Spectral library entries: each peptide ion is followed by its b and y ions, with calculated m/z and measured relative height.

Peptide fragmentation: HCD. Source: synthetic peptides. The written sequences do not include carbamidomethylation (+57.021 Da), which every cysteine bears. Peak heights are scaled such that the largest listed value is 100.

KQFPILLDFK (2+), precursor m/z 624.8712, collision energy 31
1. 147.113, 20 <y(1)>
2. 257.161, 16 <b(2)>
3. 294.181, 90 <y(2)>
4. 404.229, 35 <b(3)>
5. 409.208, 20 <y(3)>
6. 423.260, 7 <y(7)++>
7. 496.794, 2 <y(8)++>
8. 522.292, 16 <y(4)>
9. 551.818, 7 <b(9)++>
10. 614.366, 7 <b(5)>
11. 635.376, 21 <y(5)>
12. 727.450, 9 <b(6)>
13. 748.460, 6 <y(6)>
14. 840.534, 7 <b(7)>
15. 845.513, 100 <y(7)>
16. 955.561, 38 <b(8)>
17. 992.582, 90 <y(8)>
18. 1102.630, 9 <b(9)>
19. 1120.640, 28 <y(9)>

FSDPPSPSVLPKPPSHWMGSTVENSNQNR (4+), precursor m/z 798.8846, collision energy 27
1. 175.119, 8 <y(1)>
2. 235.108, 14 <b(2)>
3. 350.135, 19 <b(3)>
4. 531.263, 3 <y(4)>
5. 618.295, 7 <y(5)>
6. 732.338, 15 <y(6)>
7. 761.839, 3 <y(13)++>
8. 767.401, 7 <b(15)++>
9. 793.394, 19 <y(21)+++>
10. 854.755, 10 <y(23)+++>
11. 861.381, 19 <y(7)>
12. 883.766, 3 <y(24)+++>
13. 916.117, 25 <y(25)+++>
14. 948.468, 100 <y(26)+++>
15. 960.449, 7 <y(8)>
16. 970.937, 19 <y(17)++>
17. 986.810, 8 <y(27)+++>
18. 994.490, 3 <b(18)++>
19. 1034.984, 3 <y(18)++>
20. 1061.497, 7 <y(9)>
21. 1083.511, 19 <y(19)++>
22. 1124.562, 3 <b(11)>
23. 1140.053, 5 <y(20)++>
24. 1148.529, 5 <y(10)>
25. 1205.551, 10 <y(11)>
26. 1281.630, 10 <y(23)++>
27. 1336.591, 3 <y(12)>

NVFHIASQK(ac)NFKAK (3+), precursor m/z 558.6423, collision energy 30
1. 147.113, 10 <y(1)>
2. 214.119, 21 <b(2)>
3. 218.150, 11 <y(2)>
4. 304.182, 1 <y(5)++>
5. 341.687, 1 <b(6)++>
6. 346.245, 4 <y(3)>
7. 361.187, 5 <b(3)>
8. 389.235, 4 <y(6)++>
9. 453.264, 4 <y(7)++>
10. 493.313, 10 <y(4)>
11. 496.780, 11 <y(8)++>
12. 498.246, 10 <b(4)>
13. 532.298, 16 <y(9)++>
14. 534.285, 4 <b(9)++>
15. 588.840, 21 <y(10)++>
16. 607.356, 20 <y(5)>
17. 611.330, 9 <b(5)>
18. 657.370, 40 <y(11)++>
19. 682.367, 8 <b(6)>
20. 730.904, 100 <y(12)++>
21. 764.407, 4 <b(13)++>
22. 769.399, 4 <b(7)>
23. 777.462, 19 <y(6)>
24. 780.438, 8 <y(13)++>
25. 897.458, 5 <b(8)>
26. 905.520, 4 <y(7)>
27. 992.552, 10 <y(8)>
28. 1063.589, 21 <y(9)>
29. 1176.674, 12 <y(10)>

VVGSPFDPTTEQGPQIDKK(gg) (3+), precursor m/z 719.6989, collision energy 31
1. 199.144, 67 <b(2)>
2. 256.166, 18 <b(3)>
3. 261.156, 21 <y(1)>
4. 343.198, 18 <b(4)>
5. 389.251, 28 <y(2)>
6. 421.740, 32 <y(6)++>
7. 450.251, 12 <y(7)++>
8. 504.278, 36 <y(3)>
9. 514.280, 3 <y(8)++>
10. 587.319, 2 <b(6)>
11. 617.362, 24 <y(4)>
12. 629.325, 2 <y(10)++>
13. 702.346, 12 <b(7)>
14. 728.376, 66 <y(12)++>
15. 745.420, 6 <y(5)>
16. 785.889, 16 <y(13)++>
17. 842.473, 39 <y(6)>
18. 859.423, 3 <y(14)++>
19. 899.495, 55 <y(7)>
20. 907.950, 100 <y(15)++>
21. 951.466, 9 <y(16)++>
22. 979.976, 36 <y(17)++>
23. 1001.494, 4 <b(10)>
24. 1027.553, 8 <y(8)>
25. 1029.510, 5 <y(18)++>
26. 1130.536, 2 <b(11)>
27. 1156.596, 7 <y(9)>
28. 1257.643, 6 <y(10)>
29. 1315.616, 2 <b(13)>
30. 1358.691, 3 <y(11)>
31. 1455.744, 26 <y(12)>
32. 1570.771, 5 <y(13)>

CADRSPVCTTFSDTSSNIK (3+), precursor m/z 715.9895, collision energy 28
1. 147.113, 14 <y(1)>
2. 232.075, 3 <b(2)>
3. 260.197, 8 <y(2)>
4. 295.621, 2 <b(5)++>
5. 344.148, 11 <b(6)++>
6. 374.240, 4 <y(3)>
7. 393.682, 17 <b(7)++>
8. 461.272, 7 <y(4)>
9. 473.697, 20 <b(8)++>
10. 499.743, 8 <y(9)++>
11. 503.203, 4 <b(4)>
12. 524.221, 18 <b(9)++>
13. 548.304, 12 <y(5)>
14. 574.745, 9 <b(10)++>
15. 590.235, 8 <b(5)>
16. 649.352, 23 <y(6)>
17. 764.378, 40 <y(7)>
18. 786.356, 57 <b(7)>
19. 851.411, 100 <y(8)>
20. 946.387, 20 <b(8)>
21. 957.947, 3 <y(17)++>
22. 998.479, 72 <y(9)>
23. 1047.435, 11 <b(9)>
24. 1099.527, 24 <y(10)>
25. 1148.482, 9 <b(10)>
26. 1200.574, 18 <y(11)>
27. 1360.605, 4 <y(12)>

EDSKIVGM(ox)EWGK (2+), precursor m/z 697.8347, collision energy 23
1. 147.113, 5 <y(1)>
2. 204.134, 17 <y(2)>
3. 245.077, 3 <b(2)>
4. 332.109, 2 <b(3)>
5. 390.214, 17 <y(3)>
6. 460.204, 12 <b(4)>
7. 519.256, 7 <y(4)>
8. 532.284, 10 <y(9)++>
9. 573.288, 27 <b(5)>
10. 575.800, 100 <y(10)++>
11. 633.313, 10 <y(11)++>
12. 672.356, 24 <b(6)>
13. 723.313, 51 <y(6)>
14. 822.381, 54 <y(7)>
15. 935.466, 36 <y(8)>
16. 1005.456, 7 <b(9)>
17. 1191.535, 3 <b(10)>
18. 1248.557, 2 <b(11)>

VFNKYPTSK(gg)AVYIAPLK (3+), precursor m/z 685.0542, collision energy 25
1. 147.113, 21 <y(1)>
2. 247.144, 33 <b(2)>
3. 357.250, 39 <y(3)>
4. 361.187, 7 <b(3)>
5. 428.287, 29 <y(4)>
6. 489.282, 17 <b(4)>
7. 541.371, 20 <y(5)>
8. 558.842, 18 <y(9)++>
9. 590.311, 16 <b(9)++>
10. 602.358, 11 <y(10)++>
11. 625.830, 14 <b(10)++>
12. 652.345, 50 <b(5)>
13. 675.364, 12 <b(11)++>
14. 701.409, 31 <y(12)++>
15. 704.434, 76 <y(6)>
16. 782.940, 25 <y(13)++>
17. 803.503, 52 <y(7)>
18. 846.988, 22 <y(14)++>
19. 874.540, 52 <y(8)>
20. 904.009, 100 <y(15)++>
21. 937.478, 10 <b(8)>
22. 977.543, 51 <y(16)++>
23. 1401.810, 8 <y(12)>